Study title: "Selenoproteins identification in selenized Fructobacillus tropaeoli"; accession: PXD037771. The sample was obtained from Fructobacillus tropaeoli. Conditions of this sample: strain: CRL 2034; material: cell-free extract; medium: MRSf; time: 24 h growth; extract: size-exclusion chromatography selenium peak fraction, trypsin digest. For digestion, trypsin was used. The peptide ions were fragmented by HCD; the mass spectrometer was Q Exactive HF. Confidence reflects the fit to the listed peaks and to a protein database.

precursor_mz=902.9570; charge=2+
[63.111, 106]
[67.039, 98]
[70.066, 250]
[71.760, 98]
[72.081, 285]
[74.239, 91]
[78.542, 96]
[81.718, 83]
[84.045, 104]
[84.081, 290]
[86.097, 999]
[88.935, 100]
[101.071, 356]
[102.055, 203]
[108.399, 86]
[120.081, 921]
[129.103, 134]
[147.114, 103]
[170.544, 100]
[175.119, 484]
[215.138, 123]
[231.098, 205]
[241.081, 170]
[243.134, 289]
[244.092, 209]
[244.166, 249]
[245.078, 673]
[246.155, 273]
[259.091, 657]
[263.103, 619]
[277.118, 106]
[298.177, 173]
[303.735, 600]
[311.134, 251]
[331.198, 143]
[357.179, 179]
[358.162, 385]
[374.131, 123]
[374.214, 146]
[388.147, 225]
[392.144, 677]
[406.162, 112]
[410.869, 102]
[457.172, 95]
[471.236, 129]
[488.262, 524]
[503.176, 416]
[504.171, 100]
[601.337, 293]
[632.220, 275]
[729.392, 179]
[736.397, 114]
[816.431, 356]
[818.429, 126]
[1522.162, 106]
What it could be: {"EEFDELLLSQINQAR": "very high, 99%"}
Modifications: none
Calculated monoisotopic mass: 1803.9003 Da
Error: -0.5 ppm
Share of listed intensity explained: 69%
Backbone bonds with an ion: 9 of 14
Protein match: DUF2508 family protein (FTRO_0070830, A0A3F3HGC7)
Organism: Fructobacillus tropaeoli
Residues whose order the peaks leave open: D4-L8
Peak assignments: {"imm. E-H2O": 84.045, "imm. L/I": 86.097, "imm. Q": 101.071, "a1": 102.055, "imm. F": 120.081, "y1": 175.119, "EL-CO internal": 215.138, "a2": 231.098, "b2-H2O": 241.081, "EL internal": 243.134, "DE internal": 245.078, "y2": 246.155, "b2": 259.091, "FD internal": 263.103, "EF internal": 277.118, "DEL internal": 358.162, "EFD-H2O internal": 374.131, "y3": 374.214, "b3-H2O": 388.147, "EFD internal": 392.144, "b3": 406.162, "y4": 488.262, "b4-H2O": 503.176, "y5": 601.337, "b5-H2O": 632.220, "y6": 729.392, "y7": 816.431}